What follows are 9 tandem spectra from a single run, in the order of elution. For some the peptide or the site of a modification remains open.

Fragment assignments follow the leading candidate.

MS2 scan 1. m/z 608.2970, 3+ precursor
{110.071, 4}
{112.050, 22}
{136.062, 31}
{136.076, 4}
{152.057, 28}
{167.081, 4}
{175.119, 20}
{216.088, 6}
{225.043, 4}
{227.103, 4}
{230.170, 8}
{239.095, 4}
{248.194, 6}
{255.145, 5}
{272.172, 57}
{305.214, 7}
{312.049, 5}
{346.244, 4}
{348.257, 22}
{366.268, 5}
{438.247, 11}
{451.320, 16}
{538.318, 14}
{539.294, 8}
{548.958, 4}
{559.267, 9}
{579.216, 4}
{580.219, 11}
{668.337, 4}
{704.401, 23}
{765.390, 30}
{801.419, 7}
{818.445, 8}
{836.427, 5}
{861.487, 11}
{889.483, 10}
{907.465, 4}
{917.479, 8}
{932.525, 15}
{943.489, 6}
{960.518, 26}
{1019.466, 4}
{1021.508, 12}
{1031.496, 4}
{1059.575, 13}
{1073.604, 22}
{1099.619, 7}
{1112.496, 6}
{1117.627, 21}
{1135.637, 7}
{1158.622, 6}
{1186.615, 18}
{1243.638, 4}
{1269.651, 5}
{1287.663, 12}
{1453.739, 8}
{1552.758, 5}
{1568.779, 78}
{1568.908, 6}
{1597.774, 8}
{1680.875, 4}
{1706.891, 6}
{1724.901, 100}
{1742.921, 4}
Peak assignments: 175.119 -> y1+, 272.172 -> y2+, 704.401 -> b3+, 818.445 -> b4+, 889.483 -> b5+, 960.518 -> b6+, 1186.615 -> b8+, 1287.663 -> b9+, 255.145 -> y2-NH3+, 438.247 -> y4-H3PO4+, 539.294 -> y5-H3PO4+, 668.337 -> y6-H3PO4+, 765.390 -> y7-H3PO4+, 836.427 -> y8-H3PO4+, 907.465 -> y9-H3PO4+, 1021.508 -> y10-H3PO4+, 801.419 -> b4-NH3+, 943.489 -> b6-NH3+, 1269.651 -> b9-H2O+, 1453.739 -> b11-H3PO4+, 861.487 -> a5+, 932.525 -> a6+, 1158.622 -> a8+, 305.214 -> whole tag
Candidate: [+304.2071]-RQDNAAPETPS[+79.9663]PR [0.99]

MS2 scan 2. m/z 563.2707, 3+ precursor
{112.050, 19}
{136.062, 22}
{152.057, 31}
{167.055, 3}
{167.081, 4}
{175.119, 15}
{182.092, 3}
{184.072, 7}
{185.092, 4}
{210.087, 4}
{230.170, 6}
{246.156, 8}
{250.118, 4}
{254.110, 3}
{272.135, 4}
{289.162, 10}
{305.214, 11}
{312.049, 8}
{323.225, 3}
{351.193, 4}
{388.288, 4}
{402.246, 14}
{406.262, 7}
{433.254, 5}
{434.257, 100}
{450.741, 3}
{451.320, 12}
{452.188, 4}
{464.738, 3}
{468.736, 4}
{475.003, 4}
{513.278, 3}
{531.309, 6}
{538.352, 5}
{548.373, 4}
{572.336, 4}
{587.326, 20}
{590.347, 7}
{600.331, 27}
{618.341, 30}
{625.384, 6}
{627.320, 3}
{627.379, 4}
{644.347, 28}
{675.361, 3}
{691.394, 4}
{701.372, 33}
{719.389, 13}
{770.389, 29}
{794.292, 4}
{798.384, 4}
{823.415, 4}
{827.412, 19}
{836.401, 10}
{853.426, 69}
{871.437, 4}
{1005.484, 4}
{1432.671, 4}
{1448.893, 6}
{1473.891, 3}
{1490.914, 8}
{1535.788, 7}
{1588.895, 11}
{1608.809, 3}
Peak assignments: 175.119 -> y1+, 289.162 -> y2+, 402.246 -> y3+, 587.326 -> y5+, 644.347 -> y6+, 701.372 -> y7+, 434.257 -> b1+, 531.309 -> b2+, 618.341 -> b3+, 719.389 -> b4+, 272.135 -> y2-NH3+, 513.278 -> y4-NH3+, 627.320 -> y6-NH3+, 770.389 -> y8-H3PO4+, 871.437 -> y9-H3PO4+, 600.331 -> b3-H2O+, 406.262 -> a1+, 590.347 -> a3+, 691.394 -> a4+, 167.081 -> int(PS-H2O), 185.092 -> int(PS), 305.214 -> whole tag
Candidate: [+304.2071]-EPSTTS[+79.9663]GGGQLNR [0.95]; [+304.2071]-EPSTT[+79.9663]SGGGQLNR [0.05]
The fragments leave the site open.

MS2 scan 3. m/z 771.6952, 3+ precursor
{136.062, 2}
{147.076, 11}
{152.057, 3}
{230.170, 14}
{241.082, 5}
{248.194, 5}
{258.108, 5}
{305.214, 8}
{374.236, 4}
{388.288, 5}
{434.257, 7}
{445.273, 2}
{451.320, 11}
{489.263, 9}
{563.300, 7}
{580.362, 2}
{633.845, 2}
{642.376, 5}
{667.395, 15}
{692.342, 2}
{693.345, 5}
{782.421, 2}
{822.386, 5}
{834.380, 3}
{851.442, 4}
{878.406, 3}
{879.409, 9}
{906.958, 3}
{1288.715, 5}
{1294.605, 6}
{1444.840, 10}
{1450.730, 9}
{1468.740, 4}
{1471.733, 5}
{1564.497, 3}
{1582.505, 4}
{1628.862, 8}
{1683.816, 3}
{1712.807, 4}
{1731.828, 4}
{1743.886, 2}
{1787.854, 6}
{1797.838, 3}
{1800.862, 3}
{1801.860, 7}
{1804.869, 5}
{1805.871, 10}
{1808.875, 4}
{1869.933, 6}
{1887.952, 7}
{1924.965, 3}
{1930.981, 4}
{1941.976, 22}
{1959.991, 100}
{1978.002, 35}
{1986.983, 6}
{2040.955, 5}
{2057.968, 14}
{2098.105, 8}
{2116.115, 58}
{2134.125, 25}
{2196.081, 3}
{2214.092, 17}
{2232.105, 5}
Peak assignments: 451.320 -> y1+, 580.362 -> y2+, 667.395 -> y3+, 782.421 -> y4+, 851.442 -> y5-H3PO4+, 642.376 -> y6-H3PO4++, 1628.862 -> y9-H3PO4+, 1743.886 -> y10-H3PO4+, 489.263 -> b2-H3PO4+, 834.380 -> b5-H3PO4+, 633.845 -> b6-H3PO4++, 305.214 -> whole tag
Candidate: [+304.2071]-S[+79.9663]DSEEK[+304.2071]S[+79.9663]DSEK[+304.2071] [0.90]

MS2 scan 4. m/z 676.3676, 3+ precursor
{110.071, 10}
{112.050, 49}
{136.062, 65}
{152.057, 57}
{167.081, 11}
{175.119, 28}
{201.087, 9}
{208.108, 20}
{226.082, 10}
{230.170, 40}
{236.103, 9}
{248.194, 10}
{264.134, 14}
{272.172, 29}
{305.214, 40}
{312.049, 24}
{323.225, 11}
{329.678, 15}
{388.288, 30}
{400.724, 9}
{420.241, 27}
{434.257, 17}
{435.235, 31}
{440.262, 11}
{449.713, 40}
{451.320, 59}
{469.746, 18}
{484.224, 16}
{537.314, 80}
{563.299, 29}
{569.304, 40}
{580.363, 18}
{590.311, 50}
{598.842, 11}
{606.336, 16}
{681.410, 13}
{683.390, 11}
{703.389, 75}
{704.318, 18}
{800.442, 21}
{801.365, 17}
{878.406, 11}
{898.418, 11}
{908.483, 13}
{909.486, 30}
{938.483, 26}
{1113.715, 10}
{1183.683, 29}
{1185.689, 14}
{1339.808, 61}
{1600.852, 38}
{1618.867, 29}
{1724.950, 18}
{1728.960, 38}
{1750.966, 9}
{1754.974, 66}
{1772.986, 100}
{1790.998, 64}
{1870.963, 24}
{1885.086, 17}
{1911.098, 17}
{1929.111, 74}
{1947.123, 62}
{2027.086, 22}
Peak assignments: 451.320 -> y1+, 580.363 -> y2+, 681.410 -> y3+, 1113.715 -> y4+, 1339.808 -> y6+, 420.241 -> b1+, 590.311 -> b3-H3PO4+, 2027.086 -> parent+, 305.214 -> whole tag
Candidate: [+304.2071]-DTS[+79.9663]PEK[+304.2071]TEK[+304.2071] [0.75]; [+304.2071]-DT[+79.9663]SPEK[+304.2071]TEK[+304.2071] [0.15]
The fragments leave the site open.

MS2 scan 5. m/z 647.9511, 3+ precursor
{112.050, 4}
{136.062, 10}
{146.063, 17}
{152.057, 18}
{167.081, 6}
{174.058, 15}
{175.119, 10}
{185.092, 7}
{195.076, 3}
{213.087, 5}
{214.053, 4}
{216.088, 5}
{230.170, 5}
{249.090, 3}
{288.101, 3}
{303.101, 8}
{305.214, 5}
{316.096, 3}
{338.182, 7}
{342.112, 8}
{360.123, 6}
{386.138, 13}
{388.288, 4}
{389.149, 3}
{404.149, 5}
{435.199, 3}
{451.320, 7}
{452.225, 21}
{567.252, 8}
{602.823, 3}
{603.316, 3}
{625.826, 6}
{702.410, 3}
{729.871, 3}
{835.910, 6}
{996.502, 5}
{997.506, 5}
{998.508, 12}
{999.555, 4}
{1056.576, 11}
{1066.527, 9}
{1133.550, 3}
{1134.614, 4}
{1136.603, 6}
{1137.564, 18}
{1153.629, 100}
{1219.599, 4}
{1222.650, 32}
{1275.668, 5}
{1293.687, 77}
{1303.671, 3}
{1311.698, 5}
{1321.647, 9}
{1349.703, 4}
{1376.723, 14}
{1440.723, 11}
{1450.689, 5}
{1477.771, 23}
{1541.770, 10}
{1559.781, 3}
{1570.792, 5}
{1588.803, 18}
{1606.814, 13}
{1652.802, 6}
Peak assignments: 175.119 -> y1+, 338.182 -> y2+, 452.225 -> y3+, 567.252 -> y4+, 999.555 -> y5+, 1056.576 -> y6+, 1153.629 -> y7+, 174.058 -> b1+, 303.101 -> b2+, 404.149 -> b3+, 435.199 -> y3-NH3+, 1136.603 -> y7-NH3+, 1222.650 -> y8-H3PO4+, 1293.687 -> y9-H3PO4+, 1440.723 -> y10-H3PO4+, 1541.770 -> y11-H3PO4+, 835.910 -> y12-H3PO4++, 386.138 -> b3-H2O+, 146.063 -> a1+, 249.090 -> int(TM[+15.9949]), 702.410 -> int(PGK[+304.2071]D), 305.214 -> whole tag
Candidate: [+42.0106]-METM[+15.9949]AS[+79.9663]PGK[+304.2071]DNYR [0.90]; [+42.0106]-MET[+79.9663]M[+15.9949]ASPGK[+304.2071]DNYR [0.10]
The fragments leave the site open.

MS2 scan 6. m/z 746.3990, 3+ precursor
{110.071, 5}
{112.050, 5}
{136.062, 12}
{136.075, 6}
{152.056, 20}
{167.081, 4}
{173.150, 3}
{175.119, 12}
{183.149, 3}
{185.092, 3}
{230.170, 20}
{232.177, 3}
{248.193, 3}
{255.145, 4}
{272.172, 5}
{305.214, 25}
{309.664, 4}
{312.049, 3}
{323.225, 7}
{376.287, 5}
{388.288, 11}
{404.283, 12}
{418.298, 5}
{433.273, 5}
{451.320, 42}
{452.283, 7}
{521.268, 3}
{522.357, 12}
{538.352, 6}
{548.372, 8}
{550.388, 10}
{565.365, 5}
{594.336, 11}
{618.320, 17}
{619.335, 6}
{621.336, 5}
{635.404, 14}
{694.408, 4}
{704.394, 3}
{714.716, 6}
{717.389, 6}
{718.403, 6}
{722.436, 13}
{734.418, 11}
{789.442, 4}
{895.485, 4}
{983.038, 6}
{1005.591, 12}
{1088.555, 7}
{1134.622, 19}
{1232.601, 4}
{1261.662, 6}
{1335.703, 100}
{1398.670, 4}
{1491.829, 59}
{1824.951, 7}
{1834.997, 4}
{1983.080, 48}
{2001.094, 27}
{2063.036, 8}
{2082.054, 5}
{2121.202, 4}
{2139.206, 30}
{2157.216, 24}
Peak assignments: 451.320 -> y1+, 538.352 -> y2+, 635.404 -> y3+, 722.436 -> y4+, 1005.591 -> y7+, 452.283 -> b1+, 565.365 -> b2+, 694.408 -> b3+, 1232.601 -> b7+, 1134.622 -> b7-H3PO4+, 1398.670 -> b9-H2O+, 305.214 -> whole tag
Candidate: [+304.2071]-FLEQSRS[+79.9663]PSVSPSK[+304.2071] [0.65]; [+304.2071]-FLEQS[+79.9663]RSPSVSPSK[+304.2071] [0.35]
The fragments leave the site open.

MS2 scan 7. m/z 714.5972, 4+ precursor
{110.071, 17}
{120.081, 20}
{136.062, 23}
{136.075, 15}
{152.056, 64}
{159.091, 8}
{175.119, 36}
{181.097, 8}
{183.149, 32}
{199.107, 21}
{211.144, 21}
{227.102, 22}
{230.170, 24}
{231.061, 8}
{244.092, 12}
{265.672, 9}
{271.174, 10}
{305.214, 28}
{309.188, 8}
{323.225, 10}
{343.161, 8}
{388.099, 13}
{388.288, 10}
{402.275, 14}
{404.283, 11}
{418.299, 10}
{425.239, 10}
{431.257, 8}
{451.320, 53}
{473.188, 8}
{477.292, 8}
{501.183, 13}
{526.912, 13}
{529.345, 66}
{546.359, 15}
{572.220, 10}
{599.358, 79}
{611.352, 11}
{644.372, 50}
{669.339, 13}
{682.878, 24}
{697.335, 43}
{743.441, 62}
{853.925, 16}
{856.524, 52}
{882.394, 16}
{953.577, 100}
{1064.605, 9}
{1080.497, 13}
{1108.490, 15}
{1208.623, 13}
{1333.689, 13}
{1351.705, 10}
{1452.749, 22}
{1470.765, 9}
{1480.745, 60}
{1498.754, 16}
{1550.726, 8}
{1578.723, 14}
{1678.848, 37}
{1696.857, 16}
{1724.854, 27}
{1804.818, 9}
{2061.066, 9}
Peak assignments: 175.119 -> y1+, 529.345 -> y4+, 644.372 -> y5+, 743.441 -> y6+, 856.524 -> y7+, 953.577 -> y8+, 477.292 -> y8++, 2061.066 -> y18+, 271.174 -> y2-NH3+, 1064.605 -> y9-H2O+, 265.672 -> b2-H3PO4++, 697.335 -> b3-H3PO4+, 1578.723 -> b11-H3PO4+, 1804.818 -> b13-H3PO4+, 343.161 -> int(VDQ), 425.239 -> int(PLVD), 305.214 -> whole tag
Candidate: [+304.2071]-S[+79.9663]RS[+79.9663]PPDRDATEPEPLVDQLIR [0.75]; [+304.2071]-S[+79.9663]RSPPDRDAT[+79.9663]EPEPLVDQLIR [0.10]
The fragments leave the site open.

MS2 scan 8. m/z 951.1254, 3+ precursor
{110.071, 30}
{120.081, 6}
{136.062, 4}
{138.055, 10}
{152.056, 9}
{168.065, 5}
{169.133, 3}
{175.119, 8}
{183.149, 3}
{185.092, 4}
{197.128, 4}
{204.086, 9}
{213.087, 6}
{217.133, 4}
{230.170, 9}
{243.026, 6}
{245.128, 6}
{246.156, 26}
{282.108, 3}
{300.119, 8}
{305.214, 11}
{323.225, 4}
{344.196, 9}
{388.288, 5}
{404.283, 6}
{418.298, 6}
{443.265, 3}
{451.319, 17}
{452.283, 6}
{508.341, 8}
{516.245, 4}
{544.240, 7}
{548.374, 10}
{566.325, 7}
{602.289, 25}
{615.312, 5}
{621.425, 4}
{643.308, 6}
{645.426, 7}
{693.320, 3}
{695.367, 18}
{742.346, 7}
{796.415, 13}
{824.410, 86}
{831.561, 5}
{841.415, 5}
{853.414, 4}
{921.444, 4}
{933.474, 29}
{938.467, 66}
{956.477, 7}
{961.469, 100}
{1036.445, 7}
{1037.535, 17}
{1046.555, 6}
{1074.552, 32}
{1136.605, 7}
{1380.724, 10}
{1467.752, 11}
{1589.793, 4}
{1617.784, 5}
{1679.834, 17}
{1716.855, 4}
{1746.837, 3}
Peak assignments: 175.119 -> y1+, 246.156 -> y2+, 602.289 -> y6+, 1036.445 -> y10+, 452.283 -> b1+, 566.325 -> b2+, 695.367 -> b3+, 824.410 -> b4+, 961.469 -> b5+, 1074.552 -> b6+, 1617.784 -> b11+, 1716.855 -> b12+, 742.346 -> y8-H3PO4+, 841.415 -> y9-H3PO4+, 938.467 -> y10-H3PO4+, 1037.535 -> y11-H3PO4+, 1136.605 -> y12-H3PO4+, 1380.724 -> y14-H3PO4+, 1467.752 -> y15-H3PO4+, 1679.834 -> y17-H3PO4+, 796.415 -> a4+, 933.474 -> a5+, 1046.555 -> a6+, 1589.793 -> a11+, 169.133 -> int(VP-CO), 185.092 -> int(SP), 197.128 -> int(VP), 213.087 -> int(PD), 217.133 -> int(PF-CO), 245.128 -> int(PF), 282.108 -> int(PDS-H2O), 300.119 -> int(PDS), 344.196 -> int(PFV), 443.265 -> int(PFVV), 544.240 -> int(PDSPF), 643.308 -> int(PDSPFV), 110.071 -> Imm-H, 120.081 -> Imm-F, 305.214 -> whole tag
Candidate: [+304.2071]-FNEEHIPDSPFVVPVAS[+79.9663]PSGDAR [0.99]

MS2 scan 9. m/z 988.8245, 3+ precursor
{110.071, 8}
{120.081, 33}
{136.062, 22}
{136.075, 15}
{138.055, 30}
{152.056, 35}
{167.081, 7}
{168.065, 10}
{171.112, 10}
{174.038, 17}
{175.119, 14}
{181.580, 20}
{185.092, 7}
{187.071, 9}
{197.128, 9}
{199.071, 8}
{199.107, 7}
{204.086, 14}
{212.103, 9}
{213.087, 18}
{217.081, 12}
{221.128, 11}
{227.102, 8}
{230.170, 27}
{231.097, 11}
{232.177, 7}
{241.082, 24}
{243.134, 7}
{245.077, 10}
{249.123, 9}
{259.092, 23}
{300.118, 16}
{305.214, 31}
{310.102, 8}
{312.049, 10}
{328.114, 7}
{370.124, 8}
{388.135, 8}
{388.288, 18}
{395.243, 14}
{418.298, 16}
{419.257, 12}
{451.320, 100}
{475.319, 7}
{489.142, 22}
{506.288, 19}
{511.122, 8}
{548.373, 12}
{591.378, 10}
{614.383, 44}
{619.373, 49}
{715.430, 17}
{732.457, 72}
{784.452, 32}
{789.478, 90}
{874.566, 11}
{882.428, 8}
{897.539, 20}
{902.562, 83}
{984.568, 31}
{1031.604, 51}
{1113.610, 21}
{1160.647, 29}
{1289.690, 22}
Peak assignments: 451.320 -> y1+, 614.383 -> y2+, 715.430 -> y3+, 882.428 -> y4+, 419.257 -> b1+, 506.288 -> b2+, 619.373 -> b3+, 732.457 -> b4+, 789.478 -> b5+, 902.562 -> b6+, 1031.604 -> b7+, 1160.647 -> b8+, 1289.690 -> b9+, 784.452 -> y4-H3PO4+, 897.539 -> y5-H3PO4+, 984.568 -> y6-H3PO4+, 1113.610 -> y7-H3PO4+, 591.378 -> a3+, 874.566 -> a6+, 171.112 -> int(LG), 199.071 -> int(ES-H2O), 213.087 -> int(ET-H2O), 217.081 -> int(ES), 221.128 -> int(TF-CO), 231.097 -> int(ET), 241.082 -> int(EE-H2O), 243.134 -> int(LE), 249.123 -> int(TF), 259.092 -> int(EE), 370.124 -> int(EEE-H2O), 388.135 -> int(EEE), 120.081 -> Imm-F, 136.075 -> Imm-Y, 305.214 -> whole tag
Candidate: [+304.2071]-NSLLGLEEESETFESIS[+79.9663]TYK[+304.2071] [0.95]

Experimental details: The analysed material came from Mus musculus. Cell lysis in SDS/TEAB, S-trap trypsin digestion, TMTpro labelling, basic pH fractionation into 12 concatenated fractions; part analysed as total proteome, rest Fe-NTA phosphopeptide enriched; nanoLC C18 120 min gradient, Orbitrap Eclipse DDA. Conditions of this sample: material: chondrocytes; extract: phosphopeptide enriched (Fe-NTA); fraction: 06. The peptides result from digestion with trypsin.